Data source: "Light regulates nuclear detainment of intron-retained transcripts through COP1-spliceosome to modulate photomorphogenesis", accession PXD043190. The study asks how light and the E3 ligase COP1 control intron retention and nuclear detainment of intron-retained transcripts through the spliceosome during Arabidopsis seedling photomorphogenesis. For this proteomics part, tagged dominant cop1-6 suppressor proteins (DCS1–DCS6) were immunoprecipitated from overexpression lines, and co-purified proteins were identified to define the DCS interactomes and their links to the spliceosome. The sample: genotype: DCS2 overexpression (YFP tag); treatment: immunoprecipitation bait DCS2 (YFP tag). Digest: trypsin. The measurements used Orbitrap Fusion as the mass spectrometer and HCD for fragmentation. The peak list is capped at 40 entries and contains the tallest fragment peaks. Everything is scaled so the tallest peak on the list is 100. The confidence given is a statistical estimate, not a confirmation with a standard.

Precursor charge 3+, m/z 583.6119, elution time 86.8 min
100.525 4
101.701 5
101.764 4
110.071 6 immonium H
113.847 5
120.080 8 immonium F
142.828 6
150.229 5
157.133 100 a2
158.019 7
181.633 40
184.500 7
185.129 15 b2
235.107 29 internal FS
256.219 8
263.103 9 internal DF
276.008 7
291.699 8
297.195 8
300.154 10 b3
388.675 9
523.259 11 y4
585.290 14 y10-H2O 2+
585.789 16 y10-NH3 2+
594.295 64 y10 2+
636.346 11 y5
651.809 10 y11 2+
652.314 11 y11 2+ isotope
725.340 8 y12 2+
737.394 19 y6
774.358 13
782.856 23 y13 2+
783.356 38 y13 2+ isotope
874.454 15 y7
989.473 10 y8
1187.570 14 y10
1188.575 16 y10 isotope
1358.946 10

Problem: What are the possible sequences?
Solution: AIDFDPTDHTLFSNR, probability 99%

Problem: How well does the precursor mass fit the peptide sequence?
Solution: Since the calculated m/z is 583.6128, the error works out to -1.5 ppm.

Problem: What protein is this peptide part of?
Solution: Serine/threonine-protein kinase BSK1-like TPR repeats domain-containing protein (AN1_LOCUS11761, A0A654F440), residues 578 to 592 (not unique: other genes encoding it, 3).